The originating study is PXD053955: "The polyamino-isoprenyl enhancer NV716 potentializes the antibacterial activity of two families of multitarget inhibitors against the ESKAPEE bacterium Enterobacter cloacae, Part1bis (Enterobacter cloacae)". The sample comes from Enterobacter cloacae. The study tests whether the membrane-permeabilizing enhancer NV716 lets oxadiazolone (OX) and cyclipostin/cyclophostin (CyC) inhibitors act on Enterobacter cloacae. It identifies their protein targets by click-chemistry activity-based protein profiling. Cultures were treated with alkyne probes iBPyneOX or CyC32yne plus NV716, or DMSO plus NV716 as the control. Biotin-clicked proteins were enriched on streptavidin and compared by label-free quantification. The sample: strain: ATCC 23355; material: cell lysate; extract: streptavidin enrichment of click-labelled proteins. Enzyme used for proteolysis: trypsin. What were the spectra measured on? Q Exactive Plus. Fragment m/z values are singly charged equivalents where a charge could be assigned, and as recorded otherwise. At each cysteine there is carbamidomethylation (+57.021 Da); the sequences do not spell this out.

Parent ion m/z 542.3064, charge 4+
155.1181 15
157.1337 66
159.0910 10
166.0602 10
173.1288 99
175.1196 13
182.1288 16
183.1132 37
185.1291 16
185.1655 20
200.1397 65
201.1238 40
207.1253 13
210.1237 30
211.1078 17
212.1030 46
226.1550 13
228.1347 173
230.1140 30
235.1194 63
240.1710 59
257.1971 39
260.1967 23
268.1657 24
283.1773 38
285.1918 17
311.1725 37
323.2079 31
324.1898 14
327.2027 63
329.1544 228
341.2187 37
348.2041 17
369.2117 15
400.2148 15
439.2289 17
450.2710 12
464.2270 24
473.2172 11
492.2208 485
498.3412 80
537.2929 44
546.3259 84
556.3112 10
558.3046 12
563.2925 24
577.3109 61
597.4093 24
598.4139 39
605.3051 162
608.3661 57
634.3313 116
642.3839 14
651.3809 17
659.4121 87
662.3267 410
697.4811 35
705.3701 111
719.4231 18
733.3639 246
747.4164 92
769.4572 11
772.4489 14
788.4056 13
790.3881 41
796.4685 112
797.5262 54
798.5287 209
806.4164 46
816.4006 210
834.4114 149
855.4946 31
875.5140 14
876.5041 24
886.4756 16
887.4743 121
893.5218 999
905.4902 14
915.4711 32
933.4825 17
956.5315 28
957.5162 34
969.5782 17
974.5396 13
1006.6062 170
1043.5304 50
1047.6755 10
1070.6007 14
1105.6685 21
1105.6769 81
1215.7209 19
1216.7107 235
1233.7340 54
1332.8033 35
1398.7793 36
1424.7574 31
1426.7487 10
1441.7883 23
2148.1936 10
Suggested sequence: RGDYLGATVQVIPHITNAIK
Assignment confidence: very strong, 99%
Elemental formula: C97H160N28O28; Calculated mass: 2165.1957 Da; Cleavages seen: 14 of 19; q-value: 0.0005; Precursor neutral mass: 2165.196 Da; Order taken from the database: R1-D3, T16-A18, I19-K20
Explained peaks: 157.13 [int AI-CO], 173.13 [int TV-CO], 183.11 [int TV-H2O], 185.13 [int AI], 200.14 [int VQ-CO], 201.12 [int TV], 207.13 [int PH-CO], 212.10 [int GAT-H2O], 228.13 [int VQ], 230.11 [int GAT], 235.12 [int PH], 260.20 [y2], 327.20 [int VQV], 329.15 [b3], 341.22 [int QVI], 348.20 [int IPH], 464.23 [a4], 492.22 [b4], 546.33 [y5], 563.29 [int PHITN], 577.31 [a5], 605.31 [b5], 608.37 [y11-H2O^2], 634.33 [a6], 642.38 [y6-NH3], 659.41 [y6], 662.33 [b6], 705.37 [a7], 733.36 [b7], 772.45 [y15-H2O^2], 796.47 [y7], 806.42 [a8], 816.40 [b8-H2O], 834.41 [b8], 875.51 [y8-H2O], 893.52 [y8], 905.49 [a9], 915.47 [b9-H2O], 933.48 [b9], 1006.61 [y9], 1043.53 [b10-H2O], 1105.68 [y10], 1215.72 [y11-H2O], 1216.71 [y11-NH3], 1233.73 [y11], 1332.80 [y12]